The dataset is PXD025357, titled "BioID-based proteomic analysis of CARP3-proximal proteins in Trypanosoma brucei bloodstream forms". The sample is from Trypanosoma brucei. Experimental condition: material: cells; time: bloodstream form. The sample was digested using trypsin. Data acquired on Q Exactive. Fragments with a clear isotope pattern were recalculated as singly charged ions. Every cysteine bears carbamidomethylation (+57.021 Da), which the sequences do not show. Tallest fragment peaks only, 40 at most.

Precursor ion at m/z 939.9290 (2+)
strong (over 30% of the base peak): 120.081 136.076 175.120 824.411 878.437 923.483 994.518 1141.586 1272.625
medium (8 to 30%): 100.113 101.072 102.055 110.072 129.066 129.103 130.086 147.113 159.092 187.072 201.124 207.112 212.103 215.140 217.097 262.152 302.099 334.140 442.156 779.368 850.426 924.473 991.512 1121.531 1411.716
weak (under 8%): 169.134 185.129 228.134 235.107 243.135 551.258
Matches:
1) FSADGEMFAVGSFMNIR, probability 0.90
PTMs: none
Intensity explained: 56%
Backbone bonds with an ion: 7 of 16
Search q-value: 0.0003
Protein: Intraflagellar transport protein 80 (Tb10.61.1560, Q388A9)
Location: 248-264
Protein's organism: Trypanosoma brucei
Order not fixed by the main ion series: F1-S2, A3-E6, G11-I16
Peak annotations:
175.12 → y1 +R
824.41 → y7
923.48 → y8 +V
994.52 → y9 +A
1141.59 → y10 +F
1272.63 → y11 +M
235.11 → b2 +FS
217.10 → b2-H2O
207.11 → a2
187.07 → internal AD
228.13 → internal NI
302.10 → internal DGE
102.06 → E immonium
120.08 → F immonium